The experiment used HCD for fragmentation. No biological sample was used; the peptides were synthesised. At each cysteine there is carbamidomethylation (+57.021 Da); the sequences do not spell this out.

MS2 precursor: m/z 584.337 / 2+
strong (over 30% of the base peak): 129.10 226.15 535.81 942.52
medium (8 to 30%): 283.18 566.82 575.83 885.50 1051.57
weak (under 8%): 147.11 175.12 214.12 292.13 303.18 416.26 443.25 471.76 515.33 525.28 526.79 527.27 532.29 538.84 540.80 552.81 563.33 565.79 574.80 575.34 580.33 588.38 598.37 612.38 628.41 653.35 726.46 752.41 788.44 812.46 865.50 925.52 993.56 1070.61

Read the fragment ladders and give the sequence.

The precursor ion at m/z 584.337 carries charge 2+, so its neutral mass is 1166.659 Da.

The y ions, taken from the C-terminus, build up from water plus a proton (19.018):
y1 175.12: +156.10 = R
y2 303.18: +128.06 = Q
y3 416.26: +113.08 = L/I
y4 515.33: +99.07 = V
y5 628.41: +113.08 = L/I
y6 788.44: +160.03 = C(+57.02)
y7 885.50: +97.06 = P
y8 942.52: +57.02 = G
y9 1070.61: +128.09 = K
Whole peptide (MH+) minus the last y ion: 97.06 = P

Reading the b ions from the N-terminus, with a proton (1.007) as the start:
b2 226.15: +225.14 = a mass that would fit K + P
b3 283.18: +57.03 = G
b 752.41: +469.23 = a stretch of undetermined residues
b 865.50: +113.09 = L/I
b 993.56: +128.06 = Q
The last b ion falls 156.10 short of MH+ minus water, which corresponds to R

Peptide matched to the spectrum: PKGPCLVIQR, computed mass 1166.659 Da. The mass differences alone cannot distinguish L from I.

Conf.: almost certain, 99%
Explained peaks: {"175.12": "y(1)", "226.15": "b(2)", "283.18": "b(3)", "303.18": "y(2)", "416.26": "y(3)", "443.25": "y(7) 2+", "471.76": "y(8) 2+", "515.33": "y(4)", "535.81": "y(9) 2+", "575.83": "parent-NH3 2+", "628.41": "y(5)", "752.41": "b(7)", "788.44": "y(6)", "865.50": "b(8)", "885.50": "y(7)", "942.52": "y(8)", "993.56": "b(9)", "1070.61": "y(9)"}